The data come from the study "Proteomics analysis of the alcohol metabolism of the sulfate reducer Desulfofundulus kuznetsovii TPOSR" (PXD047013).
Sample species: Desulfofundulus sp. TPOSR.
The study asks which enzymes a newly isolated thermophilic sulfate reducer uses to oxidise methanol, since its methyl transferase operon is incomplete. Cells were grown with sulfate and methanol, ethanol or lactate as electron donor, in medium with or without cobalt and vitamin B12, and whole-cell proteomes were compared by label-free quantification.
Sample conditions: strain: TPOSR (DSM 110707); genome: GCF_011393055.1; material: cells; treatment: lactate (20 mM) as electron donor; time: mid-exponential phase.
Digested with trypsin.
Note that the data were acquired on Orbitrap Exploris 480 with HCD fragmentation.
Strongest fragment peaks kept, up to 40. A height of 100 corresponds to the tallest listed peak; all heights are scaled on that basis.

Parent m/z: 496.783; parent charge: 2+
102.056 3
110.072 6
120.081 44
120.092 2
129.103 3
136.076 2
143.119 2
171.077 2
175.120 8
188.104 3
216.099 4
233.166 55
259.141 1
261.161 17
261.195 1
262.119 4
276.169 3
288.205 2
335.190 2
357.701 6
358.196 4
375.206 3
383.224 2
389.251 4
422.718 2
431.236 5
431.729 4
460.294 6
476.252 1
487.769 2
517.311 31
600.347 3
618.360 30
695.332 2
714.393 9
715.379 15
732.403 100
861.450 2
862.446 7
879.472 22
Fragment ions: 732.403 -> y(7), 233.166 -> a(2), 120.081 -> immonium F, 517.311 -> y(5), 618.360 -> y(6), 879.472 -> y(8), 261.161 -> b(2), 715.379 -> y(7)-NH3, 714.393 -> y(7)-H2O, 175.120 -> y(1), 862.446 -> y(8)-NH3, 357.701 -> y(7)-H2O^2, 460.294 -> y(4), 431.236 -> y(8)-H2O^2, 216.099 -> internal NT, 262.119 -> internal FN, 389.251 -> y(3), 431.729 -> y(8)-NH3^2, 358.196 -> y(7)-NH3^2, 276.169 -> y(2), 600.347 -> y(6)-H2O, 188.104 -> internal NT-CO, 375.206 -> b(3), 476.252 -> b(4), 259.141 -> y(2)-NH3
Sequences that fit:
- LFNTGAITR, near certain, 99%
Modifications: none
Calculated mass: 991.5451 Da
Protein match: Elongation factor G (SAMN02745219_00901, A0A1M6DGA6)
Location: 30-38
Neutral mass: 991.551 Da